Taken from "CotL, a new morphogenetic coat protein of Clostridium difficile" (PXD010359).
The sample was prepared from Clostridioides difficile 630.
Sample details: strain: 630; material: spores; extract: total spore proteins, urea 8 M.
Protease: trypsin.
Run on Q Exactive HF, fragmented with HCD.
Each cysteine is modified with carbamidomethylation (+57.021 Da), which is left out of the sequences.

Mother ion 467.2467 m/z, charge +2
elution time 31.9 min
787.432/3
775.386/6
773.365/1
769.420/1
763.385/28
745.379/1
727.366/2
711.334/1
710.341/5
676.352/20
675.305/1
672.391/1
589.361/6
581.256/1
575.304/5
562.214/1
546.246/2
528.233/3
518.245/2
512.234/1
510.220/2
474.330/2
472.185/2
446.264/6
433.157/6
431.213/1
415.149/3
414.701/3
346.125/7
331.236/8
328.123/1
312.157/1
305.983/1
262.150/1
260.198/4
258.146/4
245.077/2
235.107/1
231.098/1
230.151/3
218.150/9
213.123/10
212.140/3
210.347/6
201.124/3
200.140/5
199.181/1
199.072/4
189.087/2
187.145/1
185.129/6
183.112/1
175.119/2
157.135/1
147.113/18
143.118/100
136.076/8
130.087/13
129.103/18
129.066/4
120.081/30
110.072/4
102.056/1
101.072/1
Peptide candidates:
  GLSSEELAK	probable
Modified residues: none; Chemical formula: C39H68N10O16; Monoisotopic mass: 932.4815 Da; Precursor mass error: -2.8 ppm; Explained intensity: 63%; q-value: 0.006; Neutral mass: 932.479 Da; Order not fixed by the main ion series: G1-L2, S4-E6
Marked peaks:
m/z 102.056: imm E
m/z 129.103: y1-H2O+
m/z 130.087: y1-NH3+
m/z 143.118: a2+
m/z 147.113: y1+
m/z 157.135: internal LA-CO
m/z 185.129: internal LA
m/z 200.140: y2-H2O+
m/z 201.124: y2-NH3+
m/z 218.150: y2+
m/z 230.151: a3+
m/z 258.146: b3+
m/z 331.236: y3+
m/z 346.125: internal SEE
m/z 433.157: internal SSEE
m/z 676.352: y6+
m/z 745.379: y7-H2O+
m/z 763.385: y7+